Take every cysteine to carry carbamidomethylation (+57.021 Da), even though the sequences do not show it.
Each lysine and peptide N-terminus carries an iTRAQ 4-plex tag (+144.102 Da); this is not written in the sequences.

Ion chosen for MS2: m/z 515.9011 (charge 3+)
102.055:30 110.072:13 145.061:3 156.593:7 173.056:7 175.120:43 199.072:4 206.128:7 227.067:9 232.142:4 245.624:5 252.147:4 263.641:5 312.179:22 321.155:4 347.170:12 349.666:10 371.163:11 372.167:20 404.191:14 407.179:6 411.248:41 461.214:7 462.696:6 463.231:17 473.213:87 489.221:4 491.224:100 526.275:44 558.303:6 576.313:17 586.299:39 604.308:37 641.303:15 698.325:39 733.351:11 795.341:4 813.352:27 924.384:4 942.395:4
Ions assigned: b4 at 491.22 | b4-H2O at 473.21 | y4 at 526.28 | y1 at 175.12 | y3 at 411.25 | y6 at 698.33 | b5-H2O at 586.30 | b5 at 604.31 | immonium E at 102.06 | y7 at 813.35 | y2 at 312.18 | a4 at 463.23 | a5 at 576.31 | y5 at 641.30 | b3 at 404.19 | immonium H at 110.07 | b2 at 347.17 | b6 at 733.35 | y6^2 at 349.67 | y3^2 at 206.13 | internal-DG at 173.06 | y2^2 at 156.59 | y8-H2O^2 at 462.70 | y7^2 at 407.18 | y4^2 at 263.64 | b1 at 232.14 | y5^2 at 321.16 | y7-H2O at 795.34 | y8 at 942.40 | y8-H2O at 924.38 | internal-GS at 145.06
Peptide: SDGSLEDGDDVHR, probability 0.99
Calculated monoisotopic mass: 1544.6825 Da
Explained intensity: 91%
Bond coverage: 12 of 12
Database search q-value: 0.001
Organism: Homo sapiens
Measured neutral mass: 1544.681 Da

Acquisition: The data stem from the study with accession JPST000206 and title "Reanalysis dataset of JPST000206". This sample is of Homo sapiens origin. Recorded for this sample: strain: HCT116; material: cells; extract: IMAC phosphopeptide enrichment; itraq mix: metastatic clone (116, 117) and non-metastatic parent clone (114, 115). Peptides were generated by digestion with trypsin. Instrument of acquisition: LTQ Orbitrap Velos.